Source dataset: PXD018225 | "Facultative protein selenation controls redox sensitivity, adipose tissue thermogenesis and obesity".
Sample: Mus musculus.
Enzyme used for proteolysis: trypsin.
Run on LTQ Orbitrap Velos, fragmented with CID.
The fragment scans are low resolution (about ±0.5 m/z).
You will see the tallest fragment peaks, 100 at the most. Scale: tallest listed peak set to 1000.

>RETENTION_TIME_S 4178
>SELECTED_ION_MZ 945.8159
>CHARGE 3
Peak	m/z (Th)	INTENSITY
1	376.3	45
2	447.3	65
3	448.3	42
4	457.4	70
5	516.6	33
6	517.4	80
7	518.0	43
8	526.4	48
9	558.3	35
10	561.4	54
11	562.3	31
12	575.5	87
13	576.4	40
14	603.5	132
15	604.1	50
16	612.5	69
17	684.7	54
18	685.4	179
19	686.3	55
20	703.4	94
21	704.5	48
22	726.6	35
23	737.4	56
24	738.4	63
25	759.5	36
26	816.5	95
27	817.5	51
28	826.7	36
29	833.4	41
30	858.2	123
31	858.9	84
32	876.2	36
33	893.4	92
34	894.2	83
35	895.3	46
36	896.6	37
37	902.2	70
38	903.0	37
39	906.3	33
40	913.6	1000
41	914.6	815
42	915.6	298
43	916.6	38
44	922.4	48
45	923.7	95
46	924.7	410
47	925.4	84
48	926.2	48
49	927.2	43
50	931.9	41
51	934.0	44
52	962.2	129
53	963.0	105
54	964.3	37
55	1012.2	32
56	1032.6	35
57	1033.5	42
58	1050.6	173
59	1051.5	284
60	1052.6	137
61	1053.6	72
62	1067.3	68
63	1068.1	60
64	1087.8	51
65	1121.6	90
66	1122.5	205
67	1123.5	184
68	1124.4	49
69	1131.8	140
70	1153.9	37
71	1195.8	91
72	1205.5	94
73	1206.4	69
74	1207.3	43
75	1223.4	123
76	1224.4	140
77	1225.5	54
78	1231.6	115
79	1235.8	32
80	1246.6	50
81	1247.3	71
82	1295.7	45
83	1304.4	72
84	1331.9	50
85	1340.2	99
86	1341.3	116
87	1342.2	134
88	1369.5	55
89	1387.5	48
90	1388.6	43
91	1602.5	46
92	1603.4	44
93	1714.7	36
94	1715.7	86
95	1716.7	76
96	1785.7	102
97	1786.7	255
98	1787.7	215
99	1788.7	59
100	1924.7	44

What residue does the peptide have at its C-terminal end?
Lysine, K.

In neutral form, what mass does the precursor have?
Evaluating 3 × (m/z − 1.00728) gives 2834.426 Da.

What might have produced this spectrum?
(+229.16)-DWC(+125.05)YEATYSQLAHPIQQAK(+229.16) (confident)

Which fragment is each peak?
y1: 376.3
y2: 447.3
y3: 575.5
y4: 703.4
y5: 816.5
y6: 913.6
y6++: 457.4
y7: 1050.6
y8: 1121.6
y8++: 561.4
b4: 922.4
b5: 1051.5
b6: 1122.5
b7: 1223.4
b9++: 737.4
b11: 1714.7
b11++: 858.2
b12: 1785.7
b13++: 962.2
y3-NH3: 558.3
y4-H2O: 685.4
y7-H2O: 1032.6
b7-H2O: 1205.5
b12++ or y14++: 893.4
y3 M+1: 576.4
y4-H2O M+1: 686.3
y4 M+1: 704.5
y5 M+1: 817.5
b5 M+1: 1052.6
b6 M+1: 1123.5
b7-H2O M+1: 1206.4